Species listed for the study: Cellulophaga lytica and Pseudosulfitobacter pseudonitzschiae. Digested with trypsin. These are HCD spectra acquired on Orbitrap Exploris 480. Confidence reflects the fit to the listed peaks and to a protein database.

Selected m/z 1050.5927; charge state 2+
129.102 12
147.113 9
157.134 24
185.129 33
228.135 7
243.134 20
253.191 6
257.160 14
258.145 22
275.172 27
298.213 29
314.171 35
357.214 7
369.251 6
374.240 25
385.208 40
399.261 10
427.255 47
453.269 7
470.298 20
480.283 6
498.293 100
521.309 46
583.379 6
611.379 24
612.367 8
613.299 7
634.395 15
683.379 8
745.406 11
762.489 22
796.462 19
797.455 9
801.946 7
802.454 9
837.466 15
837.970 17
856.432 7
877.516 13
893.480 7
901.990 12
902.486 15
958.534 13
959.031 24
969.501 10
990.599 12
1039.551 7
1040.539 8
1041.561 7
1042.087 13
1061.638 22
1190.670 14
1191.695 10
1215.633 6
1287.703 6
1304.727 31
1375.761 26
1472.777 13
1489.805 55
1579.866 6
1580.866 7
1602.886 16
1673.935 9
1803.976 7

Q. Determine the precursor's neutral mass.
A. 2099.171 Da, the result of (m/z minus 1.00728) times 2.

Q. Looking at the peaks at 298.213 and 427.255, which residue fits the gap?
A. Measured gap 129.042 versus residue mass 129.043: a match to glutamate (E).

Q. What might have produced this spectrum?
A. AIIEAINANEALDKIFVQK
Match probability: 99%

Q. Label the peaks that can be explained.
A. {"147.113": "y1+", "275.172": "y2+", "374.240": "y3+", "521.309": "y4+", "634.395": "y5+", "762.489": "y6+", "877.516": "y7+", "990.599": "y8+", "1061.638": "y9+", "1190.670": "y10+", "1304.727": "y11+", "1375.761": "y12+", "1489.805": "y13+", "745.406": "y13++", "1602.886": "y14+", "801.946": "y14++", "1673.935": "y15+", "837.466": "y15++", "901.990": "y16++", "958.534": "y17++", "185.129": "b2+", "298.213": "b3+", "427.255": "b4+", "498.293": "b5+", "611.379": "b6+", "796.462": "b8+", "1039.551": "b10+", "1579.866": "b15+", "129.102": "y1-H2O+", "257.160": "y2-H2O+", "258.145": "y2-NH3+", "357.214": "y3-NH3+", "1287.703": "y11-NH3+", "1472.777": "y13-NH3+", "480.283": "b5-H2O+", "893.480": "b9-NH3+", "157.134": "a2+", "399.261": "a4+", "470.298": "a5+", "583.379": "a6+", "1042.087": "parent-NH3++", "228.135": "int. IN", "243.134": "int. IE", "314.171": "int. IEA", "802.454": "y14++ iso1", "837.970": "y15++ iso1", "902.486": "y16++ iso1", "959.031": "y17++ iso1", "1580.866": "b15+ iso1"}

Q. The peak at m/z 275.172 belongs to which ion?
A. What appears at m/z 275.172 is y2+, namely the last 2 residues (QK), charge 1+.

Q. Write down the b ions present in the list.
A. b2, b3, b4, b5, b6, b8, b10 and b15.

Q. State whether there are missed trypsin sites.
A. The sequence shows 1: after K14.